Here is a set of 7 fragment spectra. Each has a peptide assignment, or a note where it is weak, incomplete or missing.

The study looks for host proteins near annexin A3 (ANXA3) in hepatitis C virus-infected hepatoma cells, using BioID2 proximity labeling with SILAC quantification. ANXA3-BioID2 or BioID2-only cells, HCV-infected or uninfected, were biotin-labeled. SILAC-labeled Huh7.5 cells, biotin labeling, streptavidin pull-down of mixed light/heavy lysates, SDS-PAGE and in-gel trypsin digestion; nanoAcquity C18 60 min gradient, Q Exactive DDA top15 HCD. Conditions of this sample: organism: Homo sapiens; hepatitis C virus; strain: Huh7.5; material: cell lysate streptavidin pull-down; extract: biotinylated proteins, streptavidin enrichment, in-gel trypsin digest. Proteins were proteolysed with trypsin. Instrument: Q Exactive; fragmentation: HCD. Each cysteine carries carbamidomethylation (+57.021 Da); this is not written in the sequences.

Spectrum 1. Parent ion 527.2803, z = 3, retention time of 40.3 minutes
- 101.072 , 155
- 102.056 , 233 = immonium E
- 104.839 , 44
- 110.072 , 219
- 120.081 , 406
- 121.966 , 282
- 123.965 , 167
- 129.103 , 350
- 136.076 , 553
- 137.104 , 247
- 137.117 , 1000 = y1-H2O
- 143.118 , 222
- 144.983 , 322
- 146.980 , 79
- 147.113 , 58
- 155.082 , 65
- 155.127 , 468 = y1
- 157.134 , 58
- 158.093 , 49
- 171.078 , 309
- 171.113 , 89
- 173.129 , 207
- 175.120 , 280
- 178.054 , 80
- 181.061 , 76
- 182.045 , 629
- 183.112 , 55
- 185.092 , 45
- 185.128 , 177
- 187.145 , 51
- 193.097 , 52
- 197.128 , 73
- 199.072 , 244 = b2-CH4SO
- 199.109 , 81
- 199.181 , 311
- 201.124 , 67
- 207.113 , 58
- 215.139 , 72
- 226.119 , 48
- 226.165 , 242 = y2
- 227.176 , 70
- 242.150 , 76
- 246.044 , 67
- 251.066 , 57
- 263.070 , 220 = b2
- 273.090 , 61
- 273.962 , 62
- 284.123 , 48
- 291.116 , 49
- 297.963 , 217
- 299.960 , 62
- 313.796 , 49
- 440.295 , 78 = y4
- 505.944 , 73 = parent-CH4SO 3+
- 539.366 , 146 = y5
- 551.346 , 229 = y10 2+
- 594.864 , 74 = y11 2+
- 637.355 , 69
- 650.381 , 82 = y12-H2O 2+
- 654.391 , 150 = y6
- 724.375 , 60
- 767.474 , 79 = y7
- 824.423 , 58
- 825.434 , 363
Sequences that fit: {"DM[Oxidation]ESPTK[Label:13C(6)15N(2)]LDVTLAK[Label:13C(6)15N(2)]": "very strong"}

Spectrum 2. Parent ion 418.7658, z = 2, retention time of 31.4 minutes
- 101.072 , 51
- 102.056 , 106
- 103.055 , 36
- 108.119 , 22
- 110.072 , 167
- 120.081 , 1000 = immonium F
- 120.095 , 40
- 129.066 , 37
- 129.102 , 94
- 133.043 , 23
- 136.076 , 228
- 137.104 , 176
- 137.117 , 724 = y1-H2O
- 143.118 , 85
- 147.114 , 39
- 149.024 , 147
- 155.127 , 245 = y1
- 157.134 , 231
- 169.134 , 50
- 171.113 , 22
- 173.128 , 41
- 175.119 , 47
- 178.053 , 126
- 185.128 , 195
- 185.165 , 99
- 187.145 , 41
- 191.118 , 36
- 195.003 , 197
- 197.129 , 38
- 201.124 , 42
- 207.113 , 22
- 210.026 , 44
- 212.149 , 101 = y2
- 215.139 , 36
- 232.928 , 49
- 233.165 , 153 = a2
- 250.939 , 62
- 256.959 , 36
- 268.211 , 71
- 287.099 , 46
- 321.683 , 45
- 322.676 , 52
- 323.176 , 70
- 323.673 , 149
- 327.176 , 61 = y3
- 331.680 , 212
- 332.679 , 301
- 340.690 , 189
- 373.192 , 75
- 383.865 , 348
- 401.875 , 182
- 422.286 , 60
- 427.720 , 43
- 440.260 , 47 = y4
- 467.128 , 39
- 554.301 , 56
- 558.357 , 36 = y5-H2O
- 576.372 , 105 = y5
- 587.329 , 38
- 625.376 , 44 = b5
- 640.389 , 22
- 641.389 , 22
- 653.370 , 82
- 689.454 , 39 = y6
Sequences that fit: {"FIK[Label:13C(6)15N(2)]IDGK[Label:13C(6)15N(2)]": "weak", "FLK[Label:13C(6)15N(2)]IDGK[Label:13C(6)15N(2)]": "weak"}
I/L variants: identical fragment masses.

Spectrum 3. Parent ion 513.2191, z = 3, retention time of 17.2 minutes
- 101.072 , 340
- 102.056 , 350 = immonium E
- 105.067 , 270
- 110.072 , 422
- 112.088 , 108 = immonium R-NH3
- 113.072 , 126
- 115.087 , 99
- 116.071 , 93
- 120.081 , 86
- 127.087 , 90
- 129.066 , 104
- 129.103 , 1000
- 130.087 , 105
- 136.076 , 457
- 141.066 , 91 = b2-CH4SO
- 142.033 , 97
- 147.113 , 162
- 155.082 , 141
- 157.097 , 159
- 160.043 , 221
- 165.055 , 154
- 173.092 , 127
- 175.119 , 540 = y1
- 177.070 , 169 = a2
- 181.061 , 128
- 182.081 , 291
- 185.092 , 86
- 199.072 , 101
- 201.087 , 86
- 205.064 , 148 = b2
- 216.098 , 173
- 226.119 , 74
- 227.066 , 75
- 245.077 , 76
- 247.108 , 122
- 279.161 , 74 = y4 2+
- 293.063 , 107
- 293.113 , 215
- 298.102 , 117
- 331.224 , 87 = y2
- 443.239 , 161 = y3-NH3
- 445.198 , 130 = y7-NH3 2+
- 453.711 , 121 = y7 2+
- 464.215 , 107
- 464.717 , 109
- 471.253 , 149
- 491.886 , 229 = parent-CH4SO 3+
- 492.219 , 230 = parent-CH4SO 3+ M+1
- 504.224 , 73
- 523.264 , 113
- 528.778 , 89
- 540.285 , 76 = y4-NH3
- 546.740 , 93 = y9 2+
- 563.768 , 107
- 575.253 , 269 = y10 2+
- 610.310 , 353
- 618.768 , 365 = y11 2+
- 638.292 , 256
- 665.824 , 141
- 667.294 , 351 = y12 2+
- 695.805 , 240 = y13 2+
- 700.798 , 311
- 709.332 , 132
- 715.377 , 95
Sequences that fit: {"M[Oxidation]GPSGGEGM[Dioxidation]EPERR": "strong"}

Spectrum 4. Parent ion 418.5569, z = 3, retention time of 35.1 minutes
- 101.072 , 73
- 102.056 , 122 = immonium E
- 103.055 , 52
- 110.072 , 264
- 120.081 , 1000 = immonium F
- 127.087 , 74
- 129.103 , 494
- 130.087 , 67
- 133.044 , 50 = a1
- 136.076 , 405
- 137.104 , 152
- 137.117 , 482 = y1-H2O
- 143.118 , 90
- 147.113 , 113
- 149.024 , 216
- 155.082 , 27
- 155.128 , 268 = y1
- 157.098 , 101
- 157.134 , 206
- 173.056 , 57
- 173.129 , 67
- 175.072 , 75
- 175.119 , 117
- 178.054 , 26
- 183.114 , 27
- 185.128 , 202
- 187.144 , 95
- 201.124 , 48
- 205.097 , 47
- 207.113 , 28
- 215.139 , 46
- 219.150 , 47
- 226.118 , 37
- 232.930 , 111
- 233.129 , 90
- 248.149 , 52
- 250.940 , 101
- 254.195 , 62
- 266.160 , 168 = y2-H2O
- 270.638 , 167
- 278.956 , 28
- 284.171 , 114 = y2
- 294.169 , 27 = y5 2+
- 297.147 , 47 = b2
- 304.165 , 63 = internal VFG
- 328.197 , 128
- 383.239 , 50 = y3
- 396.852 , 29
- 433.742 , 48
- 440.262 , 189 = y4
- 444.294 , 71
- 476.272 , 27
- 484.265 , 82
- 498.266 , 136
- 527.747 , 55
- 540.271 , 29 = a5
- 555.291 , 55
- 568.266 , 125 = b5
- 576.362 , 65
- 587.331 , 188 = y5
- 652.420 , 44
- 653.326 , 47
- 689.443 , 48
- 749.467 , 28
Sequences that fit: {"CK[Label:13C(6)15N(2)]DGVVFGVEK[Label:13C(6)15N(2)]": "very strong"}

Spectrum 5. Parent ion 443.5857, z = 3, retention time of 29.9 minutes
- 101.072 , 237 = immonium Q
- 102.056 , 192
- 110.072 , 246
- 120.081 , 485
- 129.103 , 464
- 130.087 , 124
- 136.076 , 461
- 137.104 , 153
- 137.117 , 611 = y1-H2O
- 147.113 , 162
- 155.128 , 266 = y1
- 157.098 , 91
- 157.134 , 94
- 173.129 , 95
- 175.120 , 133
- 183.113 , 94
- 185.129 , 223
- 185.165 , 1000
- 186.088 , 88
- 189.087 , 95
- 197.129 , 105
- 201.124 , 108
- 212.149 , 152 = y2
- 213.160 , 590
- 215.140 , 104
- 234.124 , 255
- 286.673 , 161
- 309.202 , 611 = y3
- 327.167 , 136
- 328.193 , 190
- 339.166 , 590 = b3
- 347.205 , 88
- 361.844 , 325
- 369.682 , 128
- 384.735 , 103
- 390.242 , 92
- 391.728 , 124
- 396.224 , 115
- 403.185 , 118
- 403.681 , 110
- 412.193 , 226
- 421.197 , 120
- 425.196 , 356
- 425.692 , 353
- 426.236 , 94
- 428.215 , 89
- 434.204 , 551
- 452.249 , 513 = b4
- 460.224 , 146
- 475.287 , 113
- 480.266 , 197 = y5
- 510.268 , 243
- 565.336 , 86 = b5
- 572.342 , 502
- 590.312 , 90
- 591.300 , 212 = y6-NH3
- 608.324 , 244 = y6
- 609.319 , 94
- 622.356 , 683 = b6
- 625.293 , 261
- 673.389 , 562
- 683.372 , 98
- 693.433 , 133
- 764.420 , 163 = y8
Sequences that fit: {"R[Label:13C(6)15N(4)]GDIIGVQGNPGK[Label:13C(6)15N(2)]": "very strong"}

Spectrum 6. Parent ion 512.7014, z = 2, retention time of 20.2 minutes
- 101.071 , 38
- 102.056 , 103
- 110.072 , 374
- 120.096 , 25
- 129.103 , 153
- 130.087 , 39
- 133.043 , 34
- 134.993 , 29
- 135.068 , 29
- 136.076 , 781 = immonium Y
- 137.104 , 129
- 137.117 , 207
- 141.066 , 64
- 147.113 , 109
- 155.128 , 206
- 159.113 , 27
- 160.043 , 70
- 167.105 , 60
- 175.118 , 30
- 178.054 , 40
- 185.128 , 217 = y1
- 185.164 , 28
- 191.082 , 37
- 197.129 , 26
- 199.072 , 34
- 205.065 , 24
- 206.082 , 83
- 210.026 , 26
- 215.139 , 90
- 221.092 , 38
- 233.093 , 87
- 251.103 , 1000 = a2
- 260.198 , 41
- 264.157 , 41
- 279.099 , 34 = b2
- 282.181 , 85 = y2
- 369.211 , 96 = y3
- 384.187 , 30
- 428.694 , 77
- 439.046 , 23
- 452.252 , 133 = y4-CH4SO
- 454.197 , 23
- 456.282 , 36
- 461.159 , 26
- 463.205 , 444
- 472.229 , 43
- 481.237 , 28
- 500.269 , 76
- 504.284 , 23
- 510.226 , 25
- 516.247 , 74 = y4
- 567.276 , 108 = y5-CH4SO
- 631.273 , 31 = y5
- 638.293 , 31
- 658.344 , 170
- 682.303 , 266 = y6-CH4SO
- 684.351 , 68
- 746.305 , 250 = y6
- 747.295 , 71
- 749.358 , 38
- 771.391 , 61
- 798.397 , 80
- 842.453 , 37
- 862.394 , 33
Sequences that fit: {"DYDDM[Oxidation]SPR[Label:13C(6)15N(4)]": "strong"}

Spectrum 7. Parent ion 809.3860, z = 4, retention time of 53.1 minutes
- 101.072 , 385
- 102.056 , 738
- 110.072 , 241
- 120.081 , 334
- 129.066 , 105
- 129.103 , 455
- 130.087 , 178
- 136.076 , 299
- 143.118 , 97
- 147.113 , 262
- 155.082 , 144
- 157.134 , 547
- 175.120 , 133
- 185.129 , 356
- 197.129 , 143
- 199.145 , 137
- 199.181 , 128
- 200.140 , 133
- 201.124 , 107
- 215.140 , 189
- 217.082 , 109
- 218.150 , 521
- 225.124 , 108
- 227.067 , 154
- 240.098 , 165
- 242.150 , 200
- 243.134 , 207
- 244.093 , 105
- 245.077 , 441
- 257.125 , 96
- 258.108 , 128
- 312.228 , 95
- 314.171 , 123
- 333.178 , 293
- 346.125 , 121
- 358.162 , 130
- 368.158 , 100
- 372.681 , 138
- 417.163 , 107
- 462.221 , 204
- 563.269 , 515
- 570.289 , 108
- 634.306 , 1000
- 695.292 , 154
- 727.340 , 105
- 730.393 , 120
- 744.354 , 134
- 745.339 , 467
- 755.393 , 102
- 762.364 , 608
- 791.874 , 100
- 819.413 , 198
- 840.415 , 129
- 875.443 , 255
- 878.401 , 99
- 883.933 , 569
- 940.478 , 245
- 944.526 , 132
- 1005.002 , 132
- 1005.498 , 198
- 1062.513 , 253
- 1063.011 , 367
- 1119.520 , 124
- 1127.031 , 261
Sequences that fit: not identified